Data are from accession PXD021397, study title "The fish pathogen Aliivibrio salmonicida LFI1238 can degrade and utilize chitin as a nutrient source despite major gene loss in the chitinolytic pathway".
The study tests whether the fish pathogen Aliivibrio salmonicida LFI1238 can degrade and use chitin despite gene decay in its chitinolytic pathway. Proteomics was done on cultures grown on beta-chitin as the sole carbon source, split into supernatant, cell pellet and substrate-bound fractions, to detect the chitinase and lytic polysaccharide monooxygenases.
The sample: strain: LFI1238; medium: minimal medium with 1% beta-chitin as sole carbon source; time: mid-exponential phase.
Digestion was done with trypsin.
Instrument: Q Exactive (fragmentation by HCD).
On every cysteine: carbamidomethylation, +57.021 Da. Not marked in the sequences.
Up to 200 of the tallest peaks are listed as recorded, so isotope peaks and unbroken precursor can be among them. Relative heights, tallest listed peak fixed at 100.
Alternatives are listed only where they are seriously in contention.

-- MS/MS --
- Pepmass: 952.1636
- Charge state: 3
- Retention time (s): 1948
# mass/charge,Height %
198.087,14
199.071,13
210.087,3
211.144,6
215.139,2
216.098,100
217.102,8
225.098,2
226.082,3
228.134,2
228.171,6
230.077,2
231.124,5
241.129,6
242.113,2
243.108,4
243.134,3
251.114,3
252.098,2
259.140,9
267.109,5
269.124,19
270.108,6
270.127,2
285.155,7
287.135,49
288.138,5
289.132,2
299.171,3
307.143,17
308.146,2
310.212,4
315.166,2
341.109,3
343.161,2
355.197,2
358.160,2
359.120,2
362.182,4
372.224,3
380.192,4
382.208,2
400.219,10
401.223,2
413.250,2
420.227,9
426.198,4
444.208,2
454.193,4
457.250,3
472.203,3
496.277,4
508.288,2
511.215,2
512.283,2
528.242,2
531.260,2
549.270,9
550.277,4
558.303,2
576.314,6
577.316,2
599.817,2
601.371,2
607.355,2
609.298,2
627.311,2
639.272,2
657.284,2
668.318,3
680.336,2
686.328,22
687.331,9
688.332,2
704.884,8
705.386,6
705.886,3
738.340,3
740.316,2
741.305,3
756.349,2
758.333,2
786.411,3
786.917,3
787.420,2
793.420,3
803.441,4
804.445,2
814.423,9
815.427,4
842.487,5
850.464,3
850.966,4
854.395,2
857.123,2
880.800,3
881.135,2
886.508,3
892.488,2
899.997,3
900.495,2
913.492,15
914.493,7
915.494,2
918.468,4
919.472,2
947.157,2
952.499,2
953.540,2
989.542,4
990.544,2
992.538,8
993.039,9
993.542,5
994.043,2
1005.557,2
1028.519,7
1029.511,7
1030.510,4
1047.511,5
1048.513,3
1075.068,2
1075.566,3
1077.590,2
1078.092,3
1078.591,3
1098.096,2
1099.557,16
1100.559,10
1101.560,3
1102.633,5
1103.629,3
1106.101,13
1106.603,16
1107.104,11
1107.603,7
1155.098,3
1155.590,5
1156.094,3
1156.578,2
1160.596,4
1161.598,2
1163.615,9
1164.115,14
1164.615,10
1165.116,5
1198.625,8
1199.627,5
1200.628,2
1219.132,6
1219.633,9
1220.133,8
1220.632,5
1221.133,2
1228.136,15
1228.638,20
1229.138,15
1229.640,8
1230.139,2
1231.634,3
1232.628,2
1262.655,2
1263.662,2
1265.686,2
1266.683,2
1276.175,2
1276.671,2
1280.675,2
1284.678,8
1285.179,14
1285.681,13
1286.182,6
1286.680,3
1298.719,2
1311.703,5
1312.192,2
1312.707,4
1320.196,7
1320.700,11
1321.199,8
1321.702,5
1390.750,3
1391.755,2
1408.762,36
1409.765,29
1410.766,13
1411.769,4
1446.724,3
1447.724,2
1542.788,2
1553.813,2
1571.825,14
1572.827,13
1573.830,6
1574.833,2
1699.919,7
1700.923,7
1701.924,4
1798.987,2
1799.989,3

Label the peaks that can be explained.
- 307.143: y2
- 420.227: y3
- 549.270: y4
- 686.328: y5
- 814.423: y6
- 913.492: y7
- 457.250: y7^2+
- 1028.519: y8
- 1099.557: y9
- 1198.625: y10
- 599.817: y10^2+
- 1311.703: y11
- 1408.762: y12
- 704.884: y12^2+
- 1571.825: y13
- 786.411: y13^2+
- 1699.919: y14
- 850.464: y14^2+
- 1798.987: y15
- 899.997: y15^2+
- 992.538: y17^2+
- 1077.590: y19^2+
- 1106.101: y20^2+
- 1163.615: y21^2+
- 1228.136: y22^2+
- 1284.678: y23^2+
- 1320.196: y24^2+
- 216.098: b2
- 287.135: b3
- 400.219: b4
- 758.333: b8
- 1446.724: b14
- 289.132: y2-H2O
- 531.260: y4-H2O
- 668.318: y5-H2O
- 1390.750: y12-H2O
- 1553.813: y13-H2O
- 1155.098: y21-NH3^2+
- 1219.132: y22-H2O^2+
- 1276.175: y23-NH3^2+
- 198.087: b2-H2O
- 199.071: b2-NH3
- 269.124: b3-H2O
- 270.108: b3-NH3
- 382.208: b4-H2O
- 740.316: b8-H2O
- 741.305: b8-NH3
- 854.395: b9-NH3
- 259.140: a3
- 372.224: a4
- 211.144: int(PL)
- 215.139: int(IE-CO)
- 228.134: int(QV)
- 228.171: int(VK)
- 230.077: int(DGG)
- 243.134: int(IE)
- 267.109: int(HE)
- 285.155: int(GQV)
- 299.171: int(IGQ)
- 310.212: int(PLV)
- 343.161: int(DGGI)
- 358.160: int(IED)
- 359.120: int(EDGG)
- 362.182: int(HEI-H2O)
- 380.192: int(HEI)
- 413.250: int(GQVK)
- 496.277: int(PLVAD)
- 508.288: int(KHEI)
- 217.102: b2 isotope
- 270.127: b3-H2O isotope
- 288.138: b3 isotope
- 308.146: y2 isotope
- 401.223: b4 isotope
- 550.277: y4 isotope
- 687.331: y5 isotope
- 688.332: y5 2nd isotope
- 705.386: y12^2+ isotope
- 705.886: y12^2+ 2nd isotope
- 786.917: y13^2+ isotope
- 787.420: y13^2+ 2nd isotope
- 815.427: y6 isotope
- 850.966: y14^2+ isotope
- 900.495: y15^2+ isotope
- 914.493: y7 isotope
- 915.494: y7 2nd isotope
- 993.039: y17^2+ isotope
- 993.542: y17^2+ 2nd isotope
- 994.043: y17^2+ 3rd isotope
- 1078.092: y19^2+ isotope
- 1078.591: y19^2+ 2nd isotope
- 1100.559: y9 isotope
- 1101.560: y9 2nd isotope
- 1106.603: y20^2+ isotope
- 1107.104: y20^2+ 2nd isotope
- 1107.603: y20^2+ 3rd isotope
- 1164.115: y21^2+ isotope
- 1164.615: y21^2+ 2nd isotope
- 1165.116: y21^2+ 3rd isotope
- 1199.627: y10 isotope
- 1200.628: y10 2nd isotope
- 1219.633: y22-H2O^2+ isotope
- 1220.133: y22-H2O^2+ 2nd isotope
- 1220.632: y22-H2O^2+ 3rd isotope
- 1228.638: y22^2+ isotope
- 1229.138: y22^2+ 2nd isotope
- 1229.640: y22^2+ 3rd isotope
- 1276.671: y23-NH3^2+ isotope
- 1285.179: y23^2+ isotope
- 1285.681: y23^2+ 2nd isotope
- 1286.182: y23^2+ 3rd isotope
- 1312.707: y11 isotope
- 1320.700: y24^2+ isotope
- 1321.199: y24^2+ 2nd isotope
- 1321.702: y24^2+ 3rd isotope
- 1391.755: y12-H2O isotope
- 1409.765: y12 isotope
- 1410.766: y12 2nd isotope
- 1411.769: y12 3rd isotope
- 1447.724: b14 isotope
- 1572.827: y13 isotope
- 1573.830: y13 2nd isotope
- 1574.833: y13 3rd isotope
- 1700.923: y14 isotope
- 1701.924: y14 2nd isotope
- 1799.989: y15 isotope

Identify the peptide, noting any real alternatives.
1. NTAIEDGGIGQVKYPLVADVKHEICK, 0.99

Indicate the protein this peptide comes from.
Thioredoxin peroxidase (VSAL_I2441, B6EK71), residues 87 to 112.